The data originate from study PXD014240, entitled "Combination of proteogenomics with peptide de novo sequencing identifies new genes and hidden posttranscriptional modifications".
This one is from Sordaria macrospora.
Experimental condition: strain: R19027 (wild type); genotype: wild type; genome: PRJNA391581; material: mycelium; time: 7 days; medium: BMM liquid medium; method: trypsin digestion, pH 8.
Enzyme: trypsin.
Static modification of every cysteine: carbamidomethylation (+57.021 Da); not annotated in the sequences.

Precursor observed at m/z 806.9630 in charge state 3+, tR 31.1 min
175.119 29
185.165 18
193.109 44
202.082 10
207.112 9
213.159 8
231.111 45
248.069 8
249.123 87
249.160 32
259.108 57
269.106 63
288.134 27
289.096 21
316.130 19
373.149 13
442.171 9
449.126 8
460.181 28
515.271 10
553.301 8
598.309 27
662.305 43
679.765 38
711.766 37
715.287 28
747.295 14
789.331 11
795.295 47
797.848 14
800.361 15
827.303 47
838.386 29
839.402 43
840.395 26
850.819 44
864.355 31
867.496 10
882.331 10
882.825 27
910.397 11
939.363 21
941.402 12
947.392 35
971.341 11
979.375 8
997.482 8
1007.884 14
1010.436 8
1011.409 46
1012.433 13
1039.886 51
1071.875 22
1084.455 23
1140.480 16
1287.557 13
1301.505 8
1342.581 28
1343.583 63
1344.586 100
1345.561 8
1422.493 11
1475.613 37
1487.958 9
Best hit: EFGGSCQCAGGCHM(ox)SDM(ox)GPWR 99%
Chemical formula: C95H139N31O34S5
Calculated mass: 2417.8704 Da
Mass error: -1.3 ppm
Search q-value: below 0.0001
Protein: CRAL-TRIO domain-containing protein (SMACR_03703, A0A8S9A4I2)
Residues: 261-281
Species: Sordaria macrospora
Observed mass: 2417.867 Da
Matched peaks:
175.119 29 y1
185.165 18 ?
193.109 44 ?
202.082 10 GGS internal
207.112 9 ?
213.159 8 ?
231.111 45 ?
248.069 8 ?
249.123 87 a2
249.160 32 ?
259.108 57 b2-H2O
269.106 63 ?
288.134 27 ?
289.096 21 CAG internal
316.130 19 b3-H2O
373.149 13 b4-H2O
442.171 9 ?
449.126 8 CQC internal
460.181 28 b5-H2O
515.271 10 y4
553.301 8 ?
598.309 27 y5-CH4SO
662.305 43 y5
679.765 38 y12-CH4SO^2
711.766 37 y12^2
715.287 28 y13-CH4SO^2
747.295 14 y13^2
789.331 11 ?
795.295 47 ?
797.848 14 ?
800.361 15 y7-CH4SO
827.303 47 y14^2
838.386 29 ?
839.402 43 ?
840.395 26 ?
850.819 44 ?
864.355 31 y7
867.496 10 ?
882.331 10 y15-H2O^2
882.825 27 y15-NH3^2
910.397 11 ?
939.363 21 ?
941.402 12 ?
947.392 35 ?
971.341 11 y16^2
979.375 8 ?
997.482 8 ?
1007.884 14 ?
1010.436 8 ?
1011.409 46 y8
1012.433 13 ?
1039.886 51 y19-CH4SO^2
1071.875 22 y19^2
1084.455 23 y9-CH4SO
1140.480 16 ?
1287.557 13 ?
1301.505 8 y11-CH4SO
1342.581 28 ?
1343.583 63 ?
1344.586 100 ?
1345.561 8 ?
1422.493 11 ?
1475.613 37 ?
1487.958 9 ?